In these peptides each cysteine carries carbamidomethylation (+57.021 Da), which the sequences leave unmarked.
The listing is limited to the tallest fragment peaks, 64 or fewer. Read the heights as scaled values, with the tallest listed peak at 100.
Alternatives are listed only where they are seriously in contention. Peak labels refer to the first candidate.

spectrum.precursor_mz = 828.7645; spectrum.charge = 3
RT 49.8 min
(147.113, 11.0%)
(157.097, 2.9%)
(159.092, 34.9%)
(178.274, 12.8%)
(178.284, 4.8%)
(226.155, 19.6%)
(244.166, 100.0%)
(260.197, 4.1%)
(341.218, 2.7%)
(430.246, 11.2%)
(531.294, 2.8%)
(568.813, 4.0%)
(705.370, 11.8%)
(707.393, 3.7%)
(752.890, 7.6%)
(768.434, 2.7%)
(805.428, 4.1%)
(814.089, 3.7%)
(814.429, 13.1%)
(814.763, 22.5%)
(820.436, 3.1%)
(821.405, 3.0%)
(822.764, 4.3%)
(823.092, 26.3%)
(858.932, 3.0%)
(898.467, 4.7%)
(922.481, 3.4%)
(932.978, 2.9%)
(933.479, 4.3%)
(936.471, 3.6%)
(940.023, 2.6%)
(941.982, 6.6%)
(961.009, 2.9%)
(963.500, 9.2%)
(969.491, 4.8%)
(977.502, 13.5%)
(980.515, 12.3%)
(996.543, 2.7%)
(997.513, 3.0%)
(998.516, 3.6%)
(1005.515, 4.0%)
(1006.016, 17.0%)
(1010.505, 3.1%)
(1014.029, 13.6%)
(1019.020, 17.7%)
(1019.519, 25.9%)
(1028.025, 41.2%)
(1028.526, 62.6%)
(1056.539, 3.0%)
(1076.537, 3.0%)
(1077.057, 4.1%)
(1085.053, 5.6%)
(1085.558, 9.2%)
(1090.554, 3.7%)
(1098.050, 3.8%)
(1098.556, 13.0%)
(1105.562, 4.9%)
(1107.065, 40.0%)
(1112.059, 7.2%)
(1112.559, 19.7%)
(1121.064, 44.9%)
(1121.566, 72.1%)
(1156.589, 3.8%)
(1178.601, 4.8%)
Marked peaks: 147.113 is y1; 157.097 is b1; 159.092 is imm W; 226.155 is y2-H2O; 244.166 is y2; 430.246 is y3; 531.294 is y4; 568.813 is b9^2; 705.370 is y17^3; 752.890 is y12^2; 768.434 is b6; 805.428 is b13^2; 822.764 is prec-H2O^3; 823.092 is prec-NH3^3; 858.932 is y14^2; 898.467 is b14^2; 932.978 is b15-H2O^2; 933.479 is b15-NH3^2; 941.982 is b15^2; 977.502 is b16^2; 980.515 is b8; 1019.020 is b17-H2O^2; 1019.519 is b17-NH3^2; 1028.025 is b17^2; 1028.526 is b17^2 isotope; 1112.059 is b18-H2O^2; 1112.559 is b18-NH3^2; 1121.064 is b18^2; 1121.566 is b18^2 isotope
Candidate sequences:
1) [Carbamyl]-IVDQIRPDRQTLMWSATWPK [moderate]

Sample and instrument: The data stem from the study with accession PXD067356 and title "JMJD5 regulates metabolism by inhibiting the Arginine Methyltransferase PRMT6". The study's record names Homo sapiens and Mus musculus. The study asks how the dioxygenase JMJD5 acts on its targets and identifies arginine hydroxylation of ISY1, which then inhibits PRMT6. These runs analyse ISY1 in the presence of wild-type or catalytically dead JMJD5, in triplicate, presumably to detect the JMJD5-dependent hydroxylation. Conditions of this sample: genotype: JMJD5 catalytically dead mutant. Protein digestion was performed with trypsin. Tandem mass spectra were obtained on Orbitrap Fusion Lumos by means of HCD fragmentation.